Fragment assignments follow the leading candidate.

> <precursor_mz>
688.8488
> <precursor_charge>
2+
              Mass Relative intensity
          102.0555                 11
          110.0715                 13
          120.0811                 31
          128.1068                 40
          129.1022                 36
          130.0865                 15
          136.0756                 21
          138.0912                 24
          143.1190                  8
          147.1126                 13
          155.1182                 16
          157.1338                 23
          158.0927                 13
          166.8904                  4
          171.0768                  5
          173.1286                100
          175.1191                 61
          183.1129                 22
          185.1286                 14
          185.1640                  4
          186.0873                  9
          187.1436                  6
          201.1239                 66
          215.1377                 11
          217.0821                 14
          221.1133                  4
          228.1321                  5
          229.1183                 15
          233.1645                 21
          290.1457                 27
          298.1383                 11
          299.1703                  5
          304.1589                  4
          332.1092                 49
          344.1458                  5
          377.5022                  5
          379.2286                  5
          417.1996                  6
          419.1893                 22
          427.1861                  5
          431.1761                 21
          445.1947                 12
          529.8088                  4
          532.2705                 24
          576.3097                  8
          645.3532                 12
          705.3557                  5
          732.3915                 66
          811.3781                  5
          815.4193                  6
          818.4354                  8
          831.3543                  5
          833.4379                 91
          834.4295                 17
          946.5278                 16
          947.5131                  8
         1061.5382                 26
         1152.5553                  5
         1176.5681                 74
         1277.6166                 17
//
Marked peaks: E immonium (102.0555) | y1-NH3 (158.0927) | a2 (173.1286) | y1 (175.1191) | b2-H2O (183.1129) | internal-LT-CO (187.1436) | b2 (201.1239) | internal-LT (215.1377) | internal-TD (217.0821) | internal-DL (229.1183) | y2 (290.1457) | b3-H2O (298.1383) | internal-TDD (332.1092) | internal-DDL (344.1458) | internal-DLTS (417.1996) | y3 (419.1893) | b4 (431.1761) | internal-TDDL (445.1947) | y4 (532.2705) | y5 (645.3532) | y6 (732.3915) | y7-H2O (815.4193) | y7 (833.4379) | y8 (946.5278) | y9 (1061.5382) | y10 (1176.5681) | y11 (1277.6166)
Putative IDs:
1. VTDDLTSLLEDR (0.99)
Modifications: none
Molecular formula: C57H97N15O24
Mass error: -0.0 ppm
Measured neutral mass: 1375.683 Da
Order not shown by the fragments: none

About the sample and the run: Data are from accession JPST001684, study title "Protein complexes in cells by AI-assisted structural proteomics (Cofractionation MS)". Species of origin: Bacillus subtilis subsp. subtilis str. 168. The enzyme used for digestion was trypsin. Mass spectrometer: Q Exactive.